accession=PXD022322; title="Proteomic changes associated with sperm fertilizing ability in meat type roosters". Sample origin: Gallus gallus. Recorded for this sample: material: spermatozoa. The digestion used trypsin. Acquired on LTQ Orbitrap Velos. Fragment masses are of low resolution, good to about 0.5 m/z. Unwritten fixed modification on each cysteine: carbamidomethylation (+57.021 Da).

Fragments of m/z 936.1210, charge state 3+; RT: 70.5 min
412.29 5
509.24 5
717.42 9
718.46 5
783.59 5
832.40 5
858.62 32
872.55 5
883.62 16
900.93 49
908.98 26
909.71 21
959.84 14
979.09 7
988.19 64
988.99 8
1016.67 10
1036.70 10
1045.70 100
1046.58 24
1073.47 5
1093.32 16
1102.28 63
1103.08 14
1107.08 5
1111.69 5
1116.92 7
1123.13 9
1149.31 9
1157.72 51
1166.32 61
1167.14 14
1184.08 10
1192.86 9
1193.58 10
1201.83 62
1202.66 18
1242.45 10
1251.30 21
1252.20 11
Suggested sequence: SAM[+15.9949]VAQLDGTTPVCETIGSHLLNYGR, probability 99%
Mods: oxidation on M3 | Elemental formula: C118H192N34O41S2 | Theoretical neutral mass: 2805.3426 Da | Precursor error: -0.5 ppm | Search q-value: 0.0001 | Order not shown by the fragments: S1-A2, G9-T10, P12-I17, G18-S19, H20-L22, N23-R26
What each peak is: 509.24 y4, 717.42 b7 or y6-18, 832.40 b8, 858.62 y15^2+, 872.55 y7, 883.62 y24^3+, 908.98 y16^2+, 979.09 y18-18^2+, 988.19 y18^2+, 1016.67 y9, 1036.70 b20^2+ or y19-18^2+, 1045.70 y19^2+, 1073.47 b11-18, 1093.32 b21^2+ or y20-18^2+, 1102.28 y20^2+, 1111.69 y10-18, 1149.31 b22^2+, 1166.32 y21^2+, 1201.83 y22^2+, 1251.30 y23^2+